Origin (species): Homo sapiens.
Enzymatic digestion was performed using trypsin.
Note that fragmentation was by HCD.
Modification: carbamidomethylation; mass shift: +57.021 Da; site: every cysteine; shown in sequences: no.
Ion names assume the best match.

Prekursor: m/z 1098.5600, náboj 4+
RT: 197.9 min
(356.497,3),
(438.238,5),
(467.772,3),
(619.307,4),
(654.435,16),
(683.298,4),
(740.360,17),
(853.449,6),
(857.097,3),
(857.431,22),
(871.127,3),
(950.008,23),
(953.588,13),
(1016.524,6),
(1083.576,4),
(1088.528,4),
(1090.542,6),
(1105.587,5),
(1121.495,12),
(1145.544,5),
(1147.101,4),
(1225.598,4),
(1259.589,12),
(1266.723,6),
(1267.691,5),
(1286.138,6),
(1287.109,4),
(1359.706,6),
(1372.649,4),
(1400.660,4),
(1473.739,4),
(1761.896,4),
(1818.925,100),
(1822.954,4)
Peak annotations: 438.238 y3 | 740.360 y6 | 853.449 y7 | 1016.524 y8 | 1145.544 y9 | 1259.589 y10 | 1372.649 y11 | 1822.954 y15 | 1090.542 y19++ | 1147.101 y20++ | 1286.138 y22++ | 857.097 b24+++
Best match: RNLGSIAKMLQHAASNKMFLGDNAHLSIINEYLSQSYQK, 90%
Mods: none | Formula: C192H308N56O58S2 | Monoisotopic mass: 4390.2314 Da | Mass error: -4.7 ppm | Bond coverage: 11 of 38 | Taxon: Homo sapiens | Neutral mass: 4390.211 Da | Stretches of unproven order: R1-K17, M18-F19, G21-A24, H25-I28, S34-S36, Y37-K39